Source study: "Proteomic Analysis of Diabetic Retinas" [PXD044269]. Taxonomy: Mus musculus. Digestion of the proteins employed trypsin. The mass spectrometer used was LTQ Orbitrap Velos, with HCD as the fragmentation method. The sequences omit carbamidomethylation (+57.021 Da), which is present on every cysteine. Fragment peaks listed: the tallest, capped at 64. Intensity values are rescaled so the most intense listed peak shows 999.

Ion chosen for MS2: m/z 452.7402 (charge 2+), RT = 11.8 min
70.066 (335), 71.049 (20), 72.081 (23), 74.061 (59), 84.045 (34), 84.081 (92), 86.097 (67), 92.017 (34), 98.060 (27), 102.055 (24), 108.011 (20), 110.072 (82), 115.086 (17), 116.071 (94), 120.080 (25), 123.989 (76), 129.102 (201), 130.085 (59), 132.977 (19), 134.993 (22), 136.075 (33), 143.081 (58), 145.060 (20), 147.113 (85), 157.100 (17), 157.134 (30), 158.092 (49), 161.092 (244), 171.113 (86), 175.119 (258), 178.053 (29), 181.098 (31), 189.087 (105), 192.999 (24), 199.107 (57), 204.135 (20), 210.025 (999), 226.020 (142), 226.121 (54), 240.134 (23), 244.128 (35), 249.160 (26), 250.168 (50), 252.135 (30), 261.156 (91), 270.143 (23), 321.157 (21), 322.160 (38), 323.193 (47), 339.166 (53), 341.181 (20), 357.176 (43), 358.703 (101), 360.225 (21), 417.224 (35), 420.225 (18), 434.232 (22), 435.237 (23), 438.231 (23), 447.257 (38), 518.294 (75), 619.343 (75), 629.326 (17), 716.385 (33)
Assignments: 70.066 imm(P), 72.081 imm(V), 74.061 a1, 84.081 imm(K-NH3), 129.102 y1-H2O, 130.085 y1-NH3, 147.113 y1, 161.092 a2, 189.087 b2, 244.128 y2-NH3, 252.135 int(PTA-H2O), 261.156 y2, 270.143 int(PTA), 357.176 int(SPTA), 358.703 y7++, 360.225 y3, 447.257 y4, 518.294 y5, 619.343 y6, 716.385 y7
Shortlist:
  TSPTASVNK: 99%
Modifications: none
Formula: C37H65N11O15
Error: -0.3 ppm
From protein: Soluble lamin-associated protein of 75 kDa (Fam169a, Q5XG69)
Location: 358-366
Taxon: Mus musculus
Neutral mass: 903.466 Da
Order not shown by the fragments: T1-S2